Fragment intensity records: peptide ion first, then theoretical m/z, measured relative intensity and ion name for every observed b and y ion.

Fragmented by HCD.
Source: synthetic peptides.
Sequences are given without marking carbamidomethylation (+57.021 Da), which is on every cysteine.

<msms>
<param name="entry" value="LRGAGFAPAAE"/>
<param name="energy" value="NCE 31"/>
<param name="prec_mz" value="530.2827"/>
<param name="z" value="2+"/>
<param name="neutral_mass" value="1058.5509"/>
<Mz>148.060 219.098 270.192 290.135 337.193 385.719 387.187 398.251 421.238 455.272 456.756 458.225 602.341 673.378 841.468 912.505</Mz>
<y>320 400 10 30 80 340 480 10 160 10 50 50 120 999 430 160</y>
<label>"y1" "y2" "b2" "y3" "b7 2+" "b8 2+" "y4" "b4" "b9 2+" "b5" "b10 2+" "y5" "b6" "b7" "b9" "b10"</label>
</msms>

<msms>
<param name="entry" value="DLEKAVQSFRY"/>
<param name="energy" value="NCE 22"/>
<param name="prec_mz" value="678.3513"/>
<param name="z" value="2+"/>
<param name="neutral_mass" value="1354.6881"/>
<Mz>182.081 229.118 338.182 358.161 485.251 486.256 499.775 557.293 564.296 572.283 587.814 620.838 656.361 700.341 784.420 799.410 870.447 871.452 998.542 1127.584</Mz>
<y>170 280 170 340 110 250 899 480 829 370 999 869 629 619 210 699 969 320 180 70</y>
<label>"y1" "b2" "y2" "b3" "y3" "b4" "y8 2+" "b5" "y9 2+" "y4" "b10 2+" "y10 2+" "b6" "y5" "b7" "y6" "y7" "b8" "y8" "y9"</label>
</msms>

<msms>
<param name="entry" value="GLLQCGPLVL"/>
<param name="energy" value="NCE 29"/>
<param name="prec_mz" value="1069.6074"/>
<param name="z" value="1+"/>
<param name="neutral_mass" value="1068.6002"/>
<Mz>171.113 231.170 284.197 412.255 441.307 498.329 572.286 629.308 658.359 726.360 786.418 839.444 899.502 938.513</Mz>
<y>40 60 110 140 400 190 270 200 490 110 220 460 90 999</y>
<label>"b2" "y2" "b3" "b4" "y4" "y5" "b5" "b6" "y6" "b7" "y7" "b8" "y8" "b9"</label>
</msms>

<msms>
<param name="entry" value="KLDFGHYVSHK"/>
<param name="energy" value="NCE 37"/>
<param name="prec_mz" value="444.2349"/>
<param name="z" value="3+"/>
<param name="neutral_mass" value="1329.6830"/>
<Mz>147.113 242.186 284.172 349.685 357.213 371.204 385.701 414.212 470.272 487.746 504.282 524.267 545.259 561.303 601.801 633.336 698.362 770.394 827.416 861.425 974.484 1089.511</Mz>
<y>896 138 620 138 172 999 379 207 654 207 34 69 241 207 138 999 276 138 310 103 69 103</y>
<label>"y1" "b2" "y2" "b6 2+" "b3" "y3" "y6 2+" "y7 2+" "y4" "y8 2+" "b4" "b9 2+" "y9 2+" "b5" "y10 2+" "y5" "b6" "y6" "y7" "b7" "y8" "y9"</label>
</msms>

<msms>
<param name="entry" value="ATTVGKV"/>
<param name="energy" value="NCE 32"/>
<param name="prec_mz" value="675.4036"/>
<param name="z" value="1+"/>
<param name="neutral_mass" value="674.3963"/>
<Mz>173.092 246.181 274.140 303.203 373.208 402.271 430.230 503.319 558.325 604.366</Mz>
<y>50 475 262 999 137 337 112 237 100 75</y>
<label>"b2" "y2" "b3" "y3" "b4" "y4" "b5" "y5" "b6" "y6"</label>
</msms>

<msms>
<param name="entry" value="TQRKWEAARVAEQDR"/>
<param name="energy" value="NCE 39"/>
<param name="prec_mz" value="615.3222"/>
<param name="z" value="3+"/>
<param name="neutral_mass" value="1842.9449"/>
<Mz>175.119 230.114 290.146 350.698 386.215 415.219 418.204 437.230 450.738 472.749 486.257 508.268 514.310 547.247 564.307 572.789 618.284 665.829 700.389 713.881 717.353 729.876 777.910 829.432 835.424 873.454 900.469</Mz>
<y>999 129 16 48 97 48 177 48 64 48 32 322 81 81 129 129 338 210 129 145 274 274 64 97 226 113 32</y>
<label>"y1" "b2" "y2" "b5 2+" "b3" "b6 2+" "y3" "y7 2+" "b7 2+" "y8 2+" "b8 2+" "y9 2+" "b4" "y4" "b9 2+" "y10 2+" "y5" "y11 2+" "b5" "b12 2+" "y6" "y12 2+" "b13 2+" "b6" "b14 2+" "y7" "b7"</label>
</msms>

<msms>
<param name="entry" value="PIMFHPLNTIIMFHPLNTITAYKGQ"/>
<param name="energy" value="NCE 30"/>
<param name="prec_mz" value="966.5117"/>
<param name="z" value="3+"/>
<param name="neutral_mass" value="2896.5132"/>
<Mz>147.076 204.098 211.144 332.193 342.185 489.253 495.256 526.273 566.293 582.815 603.330 626.312 639.357 667.341 671.859 704.878 778.412 780.425 810.914 836.449 846.941 867.456 881.473 952.010 995.516 1009.031 1051.539 1059.555 1088.085 1108.600 1116.097 1136.612 1164.623 1166.621 1202.139 1205.141 1205.652 1277.708 1278.675 1283.671 1342.711 1408.748 1489.780 1555.816 1620.820</Mz>
<y>172 161 517 769 425 321 287 115 161 264 126 999 207 241 80 92 57 92 46 57 149 57 103 69 103 103 230 195 46 69 69 448 172 92 321 103 781 230 172 218 103 138 69 241 46</y>
<label>"y1" "y2" "b2" "y3" "b3" "b4" "y4" "b9 2+" "y5" "b10 2+" "y11 2+" "b5" "b11 2+" "y6" "y12 2+" "b12 2+" "b13 2+" "y7" "y14 2+" "b7" "b14 2+" "y15 2+" "y8" "b16 2+" "y9" "b17 2+" "b9" "b18 2+" "y19 2+" "y10" "b19 2+" "y20 2+" "b10" "b20 2+" "b21 2+" "y21 2+" "y11" "b11" "y22 2+" "b22 2+" "y12" "b12" "y13" "b13" "y14"</label>
</msms>

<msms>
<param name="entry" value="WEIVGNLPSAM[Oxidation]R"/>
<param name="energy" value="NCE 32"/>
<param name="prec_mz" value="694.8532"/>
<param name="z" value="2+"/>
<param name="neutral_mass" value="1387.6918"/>
<Mz>175.119 316.129 322.154 393.191 429.213 480.223 528.282 577.276 690.360 699.346 804.403 812.430 861.425 960.493 1073.577 1202.620</Mz>
<y>30 999 10 10 240 20 20 440 80 20 80 20 470 300 170 50</y>
<label>"y1" "b2" "y2" "y3" "b3" "y4" "b4" "y5" "y6" "b6" "y7" "b7" "y8" "y9" "y10" "y11"</label>
</msms>

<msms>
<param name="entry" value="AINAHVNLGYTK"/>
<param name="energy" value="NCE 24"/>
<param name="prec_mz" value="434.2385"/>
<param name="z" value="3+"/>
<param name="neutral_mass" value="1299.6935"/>
<Mz>147.113 185.128 248.160 299.171 411.224 466.253 468.245 501.772 507.267 558.793 581.329 615.336 695.372 720.379 794.441 931.500</Mz>
<y>40 130 50 10 20 330 50 120 50 999 20 140 70 10 90 40</y>
<label>"y1" "b2" "y2" "b3" "y3" "y8 2+" "y4" "y9 2+" "b5" "y10 2+" "y5" "y11 2+" "y6" "b7" "y7" "y8"</label>
</msms>

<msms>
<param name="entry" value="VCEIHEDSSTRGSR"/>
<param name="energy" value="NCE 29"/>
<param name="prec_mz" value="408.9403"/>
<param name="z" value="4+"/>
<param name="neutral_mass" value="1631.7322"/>
<Mz>175.119 260.106 319.172 332.180 375.696 377.843 389.149 415.537 433.210 458.552 497.731 511.895 566.260 622.803 687.324 750.385</Mz>
<y>40 30 60 20 569 569 20 150 240 40 659 609 999 470 100 30</y>
<label>"y1" "b2" "y3" "y6 2+" "y7 2+" "y10 3+" "b3" "y11 3+" "y8 2+" "y12 3+" "y9 2+" "y13 3+" "y10 2+" "y11 2+" "y12 2+" "y7"</label>
</msms>

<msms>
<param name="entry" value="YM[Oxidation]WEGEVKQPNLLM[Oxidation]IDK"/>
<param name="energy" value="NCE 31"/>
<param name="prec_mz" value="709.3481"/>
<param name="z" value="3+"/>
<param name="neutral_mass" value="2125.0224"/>
<Mz>147.113 262.140 311.106 375.224 480.265 497.185 522.259 608.342 635.343 748.427 750.908 815.429 862.470 908.469 959.523 981.987 1087.582 1215.677</Mz>
<y>230 250 679 160 160 120 210 70 190 60 340 200 110 490 999 50 130 70</y>
<label>"y1" "y2" "b2" "y3" "y8 2+" "b3" "y4" "y10 2+" "y5" "y6" "y13 2+" "y14 2+" "y7" "y15 2+" "y8" "y16 2+" "y9" "y10"</label>
</msms>

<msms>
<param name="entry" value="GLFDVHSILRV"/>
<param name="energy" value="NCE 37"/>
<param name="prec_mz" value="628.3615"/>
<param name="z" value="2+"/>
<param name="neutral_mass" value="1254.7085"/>
<Mz>118.086 171.113 274.187 318.181 362.727 387.271 412.261 433.208 469.775 500.355 532.277 543.309 587.388 599.851 669.336 724.446 756.367 823.515 938.542 1085.610</Mz>
<y>10 310 80 90 390 120 70 180 60 170 20 80 989 10 30 999 20 350 410 210</y>
<label>"y1" "b2" "y2" "b3" "y6 2+" "y3" "y7 2+" "b4" "y8 2+" "y4" "b5" "y9 2+" "y5" "y10 2+" "b6" "y6" "b7" "y7" "y8" "y9"</label>
</msms>